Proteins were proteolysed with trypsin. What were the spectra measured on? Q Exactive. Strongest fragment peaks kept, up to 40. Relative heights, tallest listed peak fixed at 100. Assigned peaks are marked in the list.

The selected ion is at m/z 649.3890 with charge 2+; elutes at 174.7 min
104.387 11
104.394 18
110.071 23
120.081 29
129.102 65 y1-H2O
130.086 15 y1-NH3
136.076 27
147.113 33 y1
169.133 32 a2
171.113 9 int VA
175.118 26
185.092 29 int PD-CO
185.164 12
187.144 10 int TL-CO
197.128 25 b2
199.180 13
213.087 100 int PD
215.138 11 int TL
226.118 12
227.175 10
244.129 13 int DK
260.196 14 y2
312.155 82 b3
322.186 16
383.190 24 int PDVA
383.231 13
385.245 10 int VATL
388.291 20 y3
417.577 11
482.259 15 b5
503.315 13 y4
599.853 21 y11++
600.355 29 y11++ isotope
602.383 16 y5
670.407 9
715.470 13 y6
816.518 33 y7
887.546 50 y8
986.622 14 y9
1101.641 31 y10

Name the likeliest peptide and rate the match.
VPDVATLVDKLK - secure, 99%

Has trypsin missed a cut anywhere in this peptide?
1 found, after K10.

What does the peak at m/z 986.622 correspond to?
The m/z 986.622 peak is y9, meaning the last 9 residues (VATLVDKLK), charge 1+.

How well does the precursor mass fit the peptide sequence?
With a calculated m/z of 649.3899, the error comes to -1.4 ppm.